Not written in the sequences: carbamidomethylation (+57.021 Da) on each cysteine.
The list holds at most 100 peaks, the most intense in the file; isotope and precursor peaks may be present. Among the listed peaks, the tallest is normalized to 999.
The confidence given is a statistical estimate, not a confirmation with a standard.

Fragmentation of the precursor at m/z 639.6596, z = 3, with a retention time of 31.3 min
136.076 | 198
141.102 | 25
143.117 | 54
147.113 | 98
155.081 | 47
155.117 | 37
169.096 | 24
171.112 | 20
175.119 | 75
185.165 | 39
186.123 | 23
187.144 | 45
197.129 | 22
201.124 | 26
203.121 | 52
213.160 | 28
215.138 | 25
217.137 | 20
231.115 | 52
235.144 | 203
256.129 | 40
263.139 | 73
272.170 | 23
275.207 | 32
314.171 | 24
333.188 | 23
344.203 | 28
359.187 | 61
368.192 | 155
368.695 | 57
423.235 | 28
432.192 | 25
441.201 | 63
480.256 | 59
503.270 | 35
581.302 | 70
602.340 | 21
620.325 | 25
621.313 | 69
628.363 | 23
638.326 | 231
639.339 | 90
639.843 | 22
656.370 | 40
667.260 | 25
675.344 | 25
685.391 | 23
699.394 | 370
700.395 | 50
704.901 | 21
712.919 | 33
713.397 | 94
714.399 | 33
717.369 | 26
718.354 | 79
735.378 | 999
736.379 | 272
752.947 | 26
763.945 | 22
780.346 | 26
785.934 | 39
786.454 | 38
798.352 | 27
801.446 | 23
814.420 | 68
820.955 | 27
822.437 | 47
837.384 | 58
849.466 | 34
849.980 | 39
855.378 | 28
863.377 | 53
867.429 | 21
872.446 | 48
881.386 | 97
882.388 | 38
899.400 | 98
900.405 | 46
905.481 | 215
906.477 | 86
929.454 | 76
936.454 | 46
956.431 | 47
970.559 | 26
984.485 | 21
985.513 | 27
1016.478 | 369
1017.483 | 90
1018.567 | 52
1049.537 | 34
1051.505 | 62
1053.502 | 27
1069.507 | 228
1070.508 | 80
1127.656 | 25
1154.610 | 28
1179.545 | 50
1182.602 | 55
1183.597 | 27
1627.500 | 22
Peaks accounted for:
- 735.38: y7
- 736.38: y7 isotope
- 1069.51: b10
- 905.48: y9
- 368.19: y7^2+
- 899.40: b8
- 881.39: b8-18
- 906.48: y9 isotope
- 1070.51: b10 isotope
- 718.35: y7-17
- 175.12: y1
- 581.30: y5
- 441.20: b8-18^2+
- 1051.51: b10-18
- 359.19: y7-18^2+
- 480.26: y4
- 368.70: y7^2+ isotope
- 1182.60: b11
- 143.12: int. IG-28
- 1018.57: y10
- 155.08: int. PG
- 900.41: b8 isotope
- 187.14: a2
- 256.13: int. PGT
- 882.39: b8-18 isotope
- 423.24: b4
- 1183.60: b11 isotope
- 798.35: b7
- 780.35: b7-18
- 717.37: y7-18
- 215.14: b2
- 333.19: y3
- 197.13: b2-18
- 171.11: int. IG
Call: ITAHCNTTIGLPGTFSAR 0.99
Mass error: -0.2 ppm; Protein: Ethanolamine ammonia-lyase large subunit (eutB, E6MIA1); Location: 143-160; Protein's organism: Pseudoramibacter alactolyticus; Order not shown by the fragments: I1-T2, A3-H4, C5-T7, P12-G13, S16-A17

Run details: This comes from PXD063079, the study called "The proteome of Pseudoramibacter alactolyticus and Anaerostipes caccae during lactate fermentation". Organisms in this study: Anaerostipes caccae and Pseudoramibacter alactolyticus. Sample details: material: cells; time: mid-exponential phase. Digest: trypsin. MS2 spectra: HCD, acquired on Q Exactive.